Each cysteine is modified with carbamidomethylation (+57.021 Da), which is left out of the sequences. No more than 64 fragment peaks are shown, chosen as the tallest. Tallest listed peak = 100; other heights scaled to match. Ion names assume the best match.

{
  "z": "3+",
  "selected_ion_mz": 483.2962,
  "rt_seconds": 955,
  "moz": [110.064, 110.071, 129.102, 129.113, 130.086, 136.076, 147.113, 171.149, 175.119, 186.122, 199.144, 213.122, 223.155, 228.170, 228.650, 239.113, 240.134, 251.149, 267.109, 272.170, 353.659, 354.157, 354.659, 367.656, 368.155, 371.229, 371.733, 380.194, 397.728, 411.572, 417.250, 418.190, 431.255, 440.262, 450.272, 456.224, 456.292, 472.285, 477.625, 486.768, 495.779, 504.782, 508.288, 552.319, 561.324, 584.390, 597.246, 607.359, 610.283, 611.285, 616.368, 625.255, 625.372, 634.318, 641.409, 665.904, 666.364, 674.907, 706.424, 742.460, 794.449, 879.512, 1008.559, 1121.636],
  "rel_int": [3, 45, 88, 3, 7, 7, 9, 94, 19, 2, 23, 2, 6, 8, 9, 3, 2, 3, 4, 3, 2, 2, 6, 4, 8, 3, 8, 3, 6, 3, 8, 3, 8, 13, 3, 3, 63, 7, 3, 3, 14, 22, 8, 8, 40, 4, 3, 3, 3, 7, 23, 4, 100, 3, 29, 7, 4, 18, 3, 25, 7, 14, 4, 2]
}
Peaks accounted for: 175.12: y1; 456.29: y4; 228.65: y4^2; 584.39: y5; 641.41: y6; 742.46: y7; 371.73: y7^2; 879.51: y8; 440.26: y8^2; 1008.56: y9; 504.78: y9^2; 1121.64: y10; 561.32: y10^2; 625.37: y11^2; 417.25: y11^3; 674.91: y12^2; 450.27: y12^3; 199.14: b2; 706.42: b6; 431.26: y8-H2O^2; 495.78: y9-H2O^2; 552.32: y10-H2O^2; 616.37: y11-H2O^2; 665.90: y12-H2O^2; 171.15: a2; 477.63: precursor-NH3^3; 186.12: internal-GK; 228.17: internal-VK; 239.11: internal-HT; 267.11: internal-EH; 368.16: internal-EHT; 371.23: internal-KIE; 380.19: internal-IEH; 508.29: internal-KIEH; 110.07: imm H; 129.11: imm R
Peptide: VVKIEHTGKPAIR
Reliability: near certain
Modifications: none
Theoretical neutral mass: 1446.8671 Da
Explained intensity: 76%
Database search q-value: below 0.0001
From protein: SHSP domain-containing protein (100118094, A0A7M7TCA2)
Taxon: Nasonia vitripennis
Neutral mass: 1446.867 Da
Residues whose order the peaks leave open: P10-I12

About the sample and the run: The sample under study is from Nasonia vitripennis. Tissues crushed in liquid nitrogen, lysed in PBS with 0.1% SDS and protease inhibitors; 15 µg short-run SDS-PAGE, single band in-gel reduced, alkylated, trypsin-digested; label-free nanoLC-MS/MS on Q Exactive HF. Enzyme: trypsin. Recorded on Q Exactive HF.